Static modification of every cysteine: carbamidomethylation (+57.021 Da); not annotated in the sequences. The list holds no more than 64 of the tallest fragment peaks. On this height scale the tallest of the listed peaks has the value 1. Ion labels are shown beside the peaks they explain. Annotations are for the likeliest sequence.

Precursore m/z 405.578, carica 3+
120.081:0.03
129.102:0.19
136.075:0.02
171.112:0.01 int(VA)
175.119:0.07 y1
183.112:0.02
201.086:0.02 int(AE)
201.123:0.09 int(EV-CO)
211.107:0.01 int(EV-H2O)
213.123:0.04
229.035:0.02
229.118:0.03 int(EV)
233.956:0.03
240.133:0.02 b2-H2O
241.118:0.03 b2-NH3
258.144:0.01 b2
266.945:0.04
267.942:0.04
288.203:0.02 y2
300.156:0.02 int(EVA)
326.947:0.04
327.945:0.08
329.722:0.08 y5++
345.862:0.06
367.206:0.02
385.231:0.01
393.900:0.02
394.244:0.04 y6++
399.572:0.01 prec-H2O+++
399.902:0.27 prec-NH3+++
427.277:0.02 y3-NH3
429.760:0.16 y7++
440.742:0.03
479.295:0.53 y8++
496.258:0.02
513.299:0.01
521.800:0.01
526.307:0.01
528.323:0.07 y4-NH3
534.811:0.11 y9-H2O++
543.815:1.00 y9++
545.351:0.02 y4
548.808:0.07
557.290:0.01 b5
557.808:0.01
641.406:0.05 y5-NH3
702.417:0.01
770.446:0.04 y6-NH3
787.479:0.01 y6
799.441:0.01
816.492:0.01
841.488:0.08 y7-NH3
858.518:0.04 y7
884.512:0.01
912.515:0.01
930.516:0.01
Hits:
1. KEVAELTRLR | very strong
Modifications: none
Calculated mass: 1213.7143 Da
Backbone bonds with an ion: 8 of 9
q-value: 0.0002
Taxon: Homo sapiens
Residues the ladder does not order: T7-R8

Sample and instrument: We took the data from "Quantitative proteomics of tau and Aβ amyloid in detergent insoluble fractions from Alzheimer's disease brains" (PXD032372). The analysed material came from Homo sapiens. Sample details: material: frontal cortex; clinical group: Alzheimer's disease. Cleavage enzyme: Lys-N. Fragmentation: HCD; instrument: Orbitrap Eclipse.